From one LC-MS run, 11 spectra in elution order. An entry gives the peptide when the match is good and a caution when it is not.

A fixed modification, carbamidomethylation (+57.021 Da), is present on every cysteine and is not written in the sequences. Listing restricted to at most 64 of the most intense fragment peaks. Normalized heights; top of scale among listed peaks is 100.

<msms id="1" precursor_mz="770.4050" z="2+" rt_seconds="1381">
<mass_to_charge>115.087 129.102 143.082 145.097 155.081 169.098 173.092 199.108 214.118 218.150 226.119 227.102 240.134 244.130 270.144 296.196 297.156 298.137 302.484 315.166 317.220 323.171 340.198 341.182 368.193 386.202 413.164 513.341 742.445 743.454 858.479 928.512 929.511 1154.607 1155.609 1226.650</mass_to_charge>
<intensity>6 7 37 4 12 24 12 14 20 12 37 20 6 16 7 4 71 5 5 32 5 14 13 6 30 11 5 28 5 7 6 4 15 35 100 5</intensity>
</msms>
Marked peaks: 218.15 is y2 +AK, 317.22 is y3 +V, 513.34 is y5 +PV, 742.45 is y8 +GTA, 928.51 is y10 +AD, 1154.61 is y12 +PE, 143.08 is b2 +AA, 214.12 is b3 +A, 315.17 is b4 +T, 386.20 is b5 +A, 129.10 is y1-H2O, 297.16 is b4-H2O, 368.19 is b5-H2O, 115.09 is a2, 145.10 is internal AT-CO, 155.08 is internal AT-H2O, 169.10 is internal AP, 173.09 is internal AT, 199.11 is internal PE-CO, 226.12 is internal AAT-H2O, 227.10 is internal PE, 244.13 is internal AAT, 270.14 is internal TAP, 296.20 is internal PVV, 341.18 is internal ATAP, 413.16 is internal PEAD
ID: AAATAPEADGTAPVVAK
Match probability: 0.99
PTMs: none
Mass error: +0.9 ppm
Explained intensity: 73%
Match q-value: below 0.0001
Observed mass: 1538.795 Da

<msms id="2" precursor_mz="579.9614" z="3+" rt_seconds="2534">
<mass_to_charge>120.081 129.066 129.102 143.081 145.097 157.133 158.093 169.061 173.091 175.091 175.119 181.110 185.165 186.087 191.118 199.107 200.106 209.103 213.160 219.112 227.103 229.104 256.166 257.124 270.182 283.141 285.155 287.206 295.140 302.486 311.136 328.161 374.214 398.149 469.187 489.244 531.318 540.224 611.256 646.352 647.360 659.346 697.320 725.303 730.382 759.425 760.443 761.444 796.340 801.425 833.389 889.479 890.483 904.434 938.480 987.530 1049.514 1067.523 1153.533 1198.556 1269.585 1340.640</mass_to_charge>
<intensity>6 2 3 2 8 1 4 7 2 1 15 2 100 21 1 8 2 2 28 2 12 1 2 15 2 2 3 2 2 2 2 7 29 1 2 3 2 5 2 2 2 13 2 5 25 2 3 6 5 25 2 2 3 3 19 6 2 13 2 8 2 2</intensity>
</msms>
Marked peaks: 175.12 is y1 +R, 374.21 is y3 +AQ, 489.24 is y4 +D, 659.35 is y6 +GL, 730.38 is y7 +A, 801.43 is y8 +A, 938.48 is y9 +H, 1067.52 is y10 +E, 1198.56 is y11 +M, 1269.59 is y12 +A, 1340.64 is y13 +A, 213.16 is b2 +IV, 270.18 is b3 +G, 158.09 is y1-NH3, 1049.51 is y10-H2O, 185.17 is a2, 129.07 is internal AG, 143.08 is internal AA, 181.11 is internal HA-CO, 186.09 is internal GQ, 209.10 is internal HA, 257.12 is internal GQA, 285.16 is internal VGQ, 328.16 is internal GQAA, 398.15 is internal MEH, 469.19 is internal AMEH
ID: IVGQAAMEHAAGLDAQR
Match probability: 0.99
PTMs: none
Mass error: -0.2 ppm
Explained intensity: 75%
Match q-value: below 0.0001
Observed mass: 1736.862 Da

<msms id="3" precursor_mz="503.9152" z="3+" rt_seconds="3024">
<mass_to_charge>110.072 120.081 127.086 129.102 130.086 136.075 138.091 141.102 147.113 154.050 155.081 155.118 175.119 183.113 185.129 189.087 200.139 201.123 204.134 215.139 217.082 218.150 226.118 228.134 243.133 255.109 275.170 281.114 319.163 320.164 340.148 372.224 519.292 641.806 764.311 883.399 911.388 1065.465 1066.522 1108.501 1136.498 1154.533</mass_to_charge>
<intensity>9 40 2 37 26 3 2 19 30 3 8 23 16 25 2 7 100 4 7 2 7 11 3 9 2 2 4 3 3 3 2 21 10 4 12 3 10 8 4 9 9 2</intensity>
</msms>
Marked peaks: 147.11 is y1 +K, 218.15 is y2 +A, 275.17 is y3 +G, 138.09 is y3++, 372.22 is y4 +P, 519.29 is y5 +F, 1066.52 is y9, 641.81 is y11++ +SE, 228.13 is b2 +NI, 129.10 is y1-H2O, 130.09 is y1-NH3, 201.12 is y2-NH3, 200.14 is a2, 127.09 is internal PG-CO, 155.08 is internal PG, 189.09 is internal SE-CO, 217.08 is internal SE, 226.12 is internal PGA, 120.08 is immonium F
ID: NISEFERDFPGAK
Match probability: 0.99
PTMs: none
Mass error: -1.4 ppm
Explained intensity: 65%
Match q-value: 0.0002
Observed mass: 1508.724 Da

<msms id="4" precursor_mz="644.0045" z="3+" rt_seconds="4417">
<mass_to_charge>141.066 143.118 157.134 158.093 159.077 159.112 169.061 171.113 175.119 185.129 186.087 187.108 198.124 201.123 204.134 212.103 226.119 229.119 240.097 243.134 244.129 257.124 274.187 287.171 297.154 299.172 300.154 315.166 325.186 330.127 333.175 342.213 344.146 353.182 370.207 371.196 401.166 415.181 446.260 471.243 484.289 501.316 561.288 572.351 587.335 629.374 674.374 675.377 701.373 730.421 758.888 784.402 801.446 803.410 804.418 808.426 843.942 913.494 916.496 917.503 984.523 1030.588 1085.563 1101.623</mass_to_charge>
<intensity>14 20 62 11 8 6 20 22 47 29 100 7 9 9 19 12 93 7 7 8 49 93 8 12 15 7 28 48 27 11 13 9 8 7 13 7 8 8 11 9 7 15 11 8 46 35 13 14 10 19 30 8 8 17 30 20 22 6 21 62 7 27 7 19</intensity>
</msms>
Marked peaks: 175.12 is y1 +R, 587.34 is y5, 701.37 is y13++, 758.89 is y14++ +D, 808.43 is y15++ +V, 843.94 is y16++ +A, 244.13 is b3 +GSV, 315.17 is b4 +A, 158.09 is y1-NH3, 784.40 is y7-NH3, 984.52 is y9-NH3, 1085.56 is y10-NH3, 226.12 is b3-H2O, 297.15 is b4-H2O, 287.17 is a4, 257.12 is internal AAN, 300.15 is internal DIA, 330.13 is internal VDD, 344.15 is internal DDI, 401.17 is internal AVDD, 415.18 is internal DDIA
ID: GSVAVDDIATTVVDAANRR
Match probability: 0.90
PTMs: none
Mass error: +0.1 ppm
Explained intensity: 43%
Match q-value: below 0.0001
Observed mass: 1928.992 Da

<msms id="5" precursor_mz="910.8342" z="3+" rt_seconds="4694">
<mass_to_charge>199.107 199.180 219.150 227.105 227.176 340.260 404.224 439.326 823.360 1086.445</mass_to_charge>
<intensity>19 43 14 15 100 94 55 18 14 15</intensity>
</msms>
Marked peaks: 404.22 is y4, 227.18 is b2 +IL, 340.26 is b3 +L, 199.18 is a2, 199.11 is internal PE-CO, 227.11 is internal PE, 439.33 is internal LLIV
ID: ILLIVHGTESPVDVRLPEEIDGATR with an M+1 precursor
Match probability: 0.55
Observed mass: 2729.481 Da (M+1 peak)

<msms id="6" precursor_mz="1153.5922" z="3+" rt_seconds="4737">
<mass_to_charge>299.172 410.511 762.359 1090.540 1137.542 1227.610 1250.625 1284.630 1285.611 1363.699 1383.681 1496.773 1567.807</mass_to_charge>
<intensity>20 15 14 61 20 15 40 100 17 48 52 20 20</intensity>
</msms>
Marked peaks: 762.36 is y7, 1090.54 is y10 +SQI, 1227.61 is y11 +H, 1284.63 is y12 +G, 1383.68 is y13 +V, 1496.77 is y14 +I, 1567.81 is y15 +A, 299.17 is b4, 1137.54 is b12, 1250.63 is b13 +L, 1363.70 is b14 +I
ID: VAGALAAEHMADLIGGEGQVAIVGHSQINSTGVER with an M+1 precursor
Match probability: 0.70
Alternative assignments: VAGALAAEHMADLIGGEGEVAIVGHSQINSTGVER (prob. 0.20)
More than one sequence is compatible with the scan.
Observed mass: 3457.755 Da (M+1 peak)

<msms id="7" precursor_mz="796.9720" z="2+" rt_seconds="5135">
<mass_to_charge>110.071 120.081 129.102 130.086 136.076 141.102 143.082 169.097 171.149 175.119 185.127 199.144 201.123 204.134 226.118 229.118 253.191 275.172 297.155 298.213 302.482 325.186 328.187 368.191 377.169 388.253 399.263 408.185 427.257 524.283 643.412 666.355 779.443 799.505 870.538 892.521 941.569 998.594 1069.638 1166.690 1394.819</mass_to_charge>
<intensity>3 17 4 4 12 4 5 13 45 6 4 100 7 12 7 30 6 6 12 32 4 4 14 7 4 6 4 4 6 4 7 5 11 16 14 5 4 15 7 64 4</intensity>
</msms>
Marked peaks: 204.13 is y2 +GK, 275.17 is y3 +A, 388.25 is y4 +L, 643.41 is y7 +AAI, 799.51 is y9 +GV, 870.54 is y10 +A, 941.57 is y11 +A, 998.59 is y12 +G, 1069.64 is y13 +A, 1166.69 is y14 +P, 1394.82 is y16 +VE, 199.14 is b2 +VV, 298.21 is b3 +V, 427.26 is b4 +E, 129.10 is y1-H2O, 130.09 is y1-NH3, 171.15 is a2, 399.26 is a4, 141.10 is internal PA-CO, 143.08 is internal AA, 169.10 is internal PA, 185.13 is internal AI, 201.12 is internal VE-CO, 226.12 is internal PAG, 229.12 is internal VE, 297.16 is internal PAGA, 328.19 is internal VVE, 368.19 is internal PAGAA
ID: VVVEPAGAAGVAAILAGK
Match probability: 0.99
PTMs: none
Mass error: -0.2 ppm
Explained intensity: 84%
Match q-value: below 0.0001
Observed mass: 1591.929 Da

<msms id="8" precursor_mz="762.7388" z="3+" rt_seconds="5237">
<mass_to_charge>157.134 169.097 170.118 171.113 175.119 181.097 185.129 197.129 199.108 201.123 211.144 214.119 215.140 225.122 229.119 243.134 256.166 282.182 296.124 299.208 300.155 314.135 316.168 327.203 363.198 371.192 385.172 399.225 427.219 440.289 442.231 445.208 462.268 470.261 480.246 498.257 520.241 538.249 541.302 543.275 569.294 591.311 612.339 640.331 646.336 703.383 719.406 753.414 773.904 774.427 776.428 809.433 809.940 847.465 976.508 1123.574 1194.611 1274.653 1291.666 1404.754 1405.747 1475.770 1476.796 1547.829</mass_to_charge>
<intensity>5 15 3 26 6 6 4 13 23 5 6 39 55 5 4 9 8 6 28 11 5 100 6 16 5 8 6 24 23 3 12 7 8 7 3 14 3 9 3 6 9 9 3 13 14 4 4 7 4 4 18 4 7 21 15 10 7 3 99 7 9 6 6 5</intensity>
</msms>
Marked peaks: 175.12 is y1 +R, 363.20 is y3 +ST, 462.27 is y4 +V, 591.31 is y5 +E, 719.41 is y6 +K, 776.43 is y7 +G, 847.47 is y8 +A, 976.51 is y9 +E, 1123.57 is y10 +F, 1194.61 is y11 +A, 1291.67 is y12 +P, 646.34 is y12++, 1404.75 is y13 +L, 809.43 is y16++ +AAA, 243.13 is b2 +EL, 480.25 is y9-NH3++, 225.12 is b2-H2O, 538.25 is b5-H2O, 215.14 is a2, 214.12 is internal AAA, 256.17 is internal IAA, 282.18 is internal ALP, 296.12 is internal PTD-H2O, 300.16 is internal DIA, 314.14 is internal PTD, 316.17 is internal PAF, 327.20 is internal IAAA, 371.19 is internal DIAA, 427.22 is internal LPTD, 445.21 is internal PAFE, 498.26 is internal PTDIA, 569.29 is internal PTDIAA, 809.94 is y16++ 13C, 1405.75 is y13 13C
ID: ELPTDIAAALPAFEAGKEVSTR
Match probability: 0.99
PTMs: none
Mass error: +1.9 ppm
Explained intensity: 71%
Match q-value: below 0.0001
Observed mass: 2285.195 Da

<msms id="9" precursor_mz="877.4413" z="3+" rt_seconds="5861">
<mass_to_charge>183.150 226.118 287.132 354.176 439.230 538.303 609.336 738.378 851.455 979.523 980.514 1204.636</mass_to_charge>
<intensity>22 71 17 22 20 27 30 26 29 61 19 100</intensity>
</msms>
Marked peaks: 439.23 is y3 +TYR, 538.30 is y4 +V, 609.34 is y5 +A, 738.38 is y6 +E, 851.46 is y7 +L, 979.52 is y8 +Q, 1204.64 is y10 +PQ, 226.12 is internal PQ, 354.18 is internal PQQ
ID: SSGTPGQDDLLAGLNPQQLEAVTYR
Match probability: 0.90
PTMs: none
Mass error: +1.4 ppm
Explained intensity: 87%
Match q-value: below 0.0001
Observed mass: 2629.302 Da

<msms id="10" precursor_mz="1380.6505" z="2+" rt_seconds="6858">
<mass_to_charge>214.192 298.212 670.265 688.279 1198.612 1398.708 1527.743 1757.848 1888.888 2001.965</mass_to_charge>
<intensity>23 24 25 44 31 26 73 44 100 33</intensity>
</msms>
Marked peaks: 1198.61 is y10, 1398.71 is y12 +AE, 1527.74 is y13 +E, 1757.85 is y15 +MV, 1888.89 is y16 +M, 2001.97 is y17 +I, 688.28 is b7, 670.27 is b7-H2O
ID: ADGTEDVAIMMVEAEATEHSWNLIK
Match probability: 0.90
PTMs: none
Mass error: +3.0 ppm
Explained intensity: 89%
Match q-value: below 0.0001
Observed mass: 2759.286 Da

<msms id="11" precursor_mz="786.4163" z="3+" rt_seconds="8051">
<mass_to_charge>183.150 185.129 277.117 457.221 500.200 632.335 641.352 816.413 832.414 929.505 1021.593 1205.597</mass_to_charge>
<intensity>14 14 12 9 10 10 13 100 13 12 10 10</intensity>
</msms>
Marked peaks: 632.34 is y6, 816.41 is y8 +PS, 929.51 is y9 +I, 1205.60 is y11 +FE, 185.13 is b2 +AI, 641.35 is b6, 1021.59 is b10, 277.12 is internal FE, 500.20 is internal PSAED
ID: AILEDVLGPIMFEIPSAEDVAK
Match probability: 0.90
PTMs: none
Mass error: +1.5 ppm
Explained intensity: 84%
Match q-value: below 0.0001
Observed mass: 2356.227 Da

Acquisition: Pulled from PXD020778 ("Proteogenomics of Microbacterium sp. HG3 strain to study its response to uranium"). Sample from Microbacterium sp. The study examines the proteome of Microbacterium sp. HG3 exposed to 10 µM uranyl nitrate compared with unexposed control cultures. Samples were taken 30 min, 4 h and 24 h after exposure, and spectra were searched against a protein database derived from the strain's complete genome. Proteins were separated by SDS-PAGE, gel bands were excised and digested with trypsin, and peptides were analysed by nanoLC-MS/MS with a 180-min gradient on a Q Exactive HF. Conditions of this sample: strain: HG3. Protease: trypsin. Spectra were acquired on Q Exactive HF.